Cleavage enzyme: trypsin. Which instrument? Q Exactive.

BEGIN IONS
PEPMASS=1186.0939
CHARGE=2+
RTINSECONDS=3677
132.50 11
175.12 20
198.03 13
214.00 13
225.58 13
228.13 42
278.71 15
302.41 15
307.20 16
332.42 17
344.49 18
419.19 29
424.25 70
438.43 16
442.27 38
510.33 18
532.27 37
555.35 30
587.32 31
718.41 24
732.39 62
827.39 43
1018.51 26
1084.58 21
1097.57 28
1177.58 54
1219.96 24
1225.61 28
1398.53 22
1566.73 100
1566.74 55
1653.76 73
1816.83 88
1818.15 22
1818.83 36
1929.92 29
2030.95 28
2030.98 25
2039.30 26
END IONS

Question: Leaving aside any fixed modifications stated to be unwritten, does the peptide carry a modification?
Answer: Negative.

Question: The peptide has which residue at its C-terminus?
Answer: Arginine, i.e. R.

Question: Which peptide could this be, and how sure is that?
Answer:
- GVAITLYSPDEEHNISLIEDR 0.99

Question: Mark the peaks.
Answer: 1816.83 y15, 1653.76 y14, 424.25 b5-H2O, 732.39 y6, 1566.74 y13, 1177.58 precursor-NH3++, 827.39 y14++, 228.13 b3, 442.27 b5, 532.27 y4, 555.35 b6, 1929.92 y16, 419.19 y3, 1225.61 y10, 2030.98 y17, 718.41 b7, 175.12 y1